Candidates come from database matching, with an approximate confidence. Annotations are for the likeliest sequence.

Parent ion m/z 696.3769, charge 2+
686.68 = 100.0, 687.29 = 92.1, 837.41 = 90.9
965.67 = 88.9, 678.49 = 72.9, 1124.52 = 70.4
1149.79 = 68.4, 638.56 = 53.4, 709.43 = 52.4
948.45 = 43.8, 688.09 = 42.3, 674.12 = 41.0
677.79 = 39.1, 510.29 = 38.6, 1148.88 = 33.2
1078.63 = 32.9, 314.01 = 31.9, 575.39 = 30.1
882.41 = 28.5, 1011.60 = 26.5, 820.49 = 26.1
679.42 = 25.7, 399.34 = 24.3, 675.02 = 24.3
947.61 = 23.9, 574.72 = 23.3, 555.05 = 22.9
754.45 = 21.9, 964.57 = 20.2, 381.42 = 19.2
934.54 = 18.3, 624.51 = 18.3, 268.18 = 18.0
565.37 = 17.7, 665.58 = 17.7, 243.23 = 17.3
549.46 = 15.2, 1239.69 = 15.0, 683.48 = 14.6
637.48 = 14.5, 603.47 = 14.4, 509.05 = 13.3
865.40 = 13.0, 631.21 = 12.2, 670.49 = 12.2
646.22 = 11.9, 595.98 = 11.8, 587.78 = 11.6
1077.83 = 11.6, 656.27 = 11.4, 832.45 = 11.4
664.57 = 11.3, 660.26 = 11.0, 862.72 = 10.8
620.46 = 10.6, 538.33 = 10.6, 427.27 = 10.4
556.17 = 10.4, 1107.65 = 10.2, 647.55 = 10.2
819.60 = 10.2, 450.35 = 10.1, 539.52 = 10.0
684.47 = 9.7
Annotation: 268.18 [y2], 381.42 [y3], 510.29 [y4], 638.56 [y5], 709.43 [y6], 837.41 [y7], 965.67 [y8], 1078.63 [y9], 1149.79 [y10], 575.39 [y10^2+], 243.23 [b2], 314.01 [b3], 427.27 [b4], 683.48 [b6], 754.45 [b7], 882.41 [b8], 1011.60 [b9], 1124.52 [b10], 1239.69 [b11], 620.46 [y5-18], 820.49 [y7-17], 947.61 [y8-18], 538.33 [b5-17], 865.40 [b8-17], 1107.65 [b10-17], 399.34 [a4], 687.29 [precursor-18^2+]
Best match: LEALQQAQEIDK(+6) [0.99]
Mass error: -0.5 ppm | Bonds covered: 10 of 11 | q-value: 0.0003 | Measured neutral mass: 1390.739 Da | Residues the ladder does not order: L1-E2

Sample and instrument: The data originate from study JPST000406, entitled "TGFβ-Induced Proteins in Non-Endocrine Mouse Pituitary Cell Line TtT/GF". Sample: Mus musculus. Sample conditions: strain: TtT/GF; material: cultured cells; silac mix: vehicle (light) and SB431542 TGFβ receptor I inhibitor (heavy); fraction: fraction 2. Digestion: trypsin. The instrument used was LTQ Orbitrap. Fragment m/z values are accurate only to about 0.5.